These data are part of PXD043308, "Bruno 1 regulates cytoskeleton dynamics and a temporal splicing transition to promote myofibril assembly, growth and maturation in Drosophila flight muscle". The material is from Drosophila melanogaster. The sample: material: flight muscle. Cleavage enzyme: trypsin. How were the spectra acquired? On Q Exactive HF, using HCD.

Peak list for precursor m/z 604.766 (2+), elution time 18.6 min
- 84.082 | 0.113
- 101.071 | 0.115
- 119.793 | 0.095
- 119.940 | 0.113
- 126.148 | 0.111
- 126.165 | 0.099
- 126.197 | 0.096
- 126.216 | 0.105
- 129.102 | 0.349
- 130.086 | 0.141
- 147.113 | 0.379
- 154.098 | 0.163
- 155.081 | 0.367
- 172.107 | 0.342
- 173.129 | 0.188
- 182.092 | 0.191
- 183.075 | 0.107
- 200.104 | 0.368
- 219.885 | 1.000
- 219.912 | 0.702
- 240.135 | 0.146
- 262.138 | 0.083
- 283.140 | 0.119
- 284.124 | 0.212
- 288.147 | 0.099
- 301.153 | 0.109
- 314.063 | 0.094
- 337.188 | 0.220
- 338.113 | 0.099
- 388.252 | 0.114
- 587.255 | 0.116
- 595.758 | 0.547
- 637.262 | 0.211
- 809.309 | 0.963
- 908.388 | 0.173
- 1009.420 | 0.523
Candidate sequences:
#1 QATVGDC[+57.0215]NTDK (confident)
Modifications: carbamidomethylation on C7 | Monoisotopic mass: 1207.5139 Da | Intensity explained: 56% | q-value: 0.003 | From protein: Acyl-CoA binding protein 1, isoform A (Acbp1, Q9VLS4) | Protein positions: 35-45
Labelled peaks: immonium K-NH3 = 84.08; a1 = 101.07; y1-H2O = 129.10; y1-NH3 = 130.09; y1 = 147.11; a2 = 172.11; b2-H2O = 182.09; b2-NH3 = 183.08; b2 = 200.10; y2 = 262.14; b3-H2O = 283.14; b3-NH3 = 284.12; b3 = 301.15; precursor-H2O^2+ = 595.76; y5 = 637.26; y7 = 809.31; y8 = 908.39; y9 = 1009.42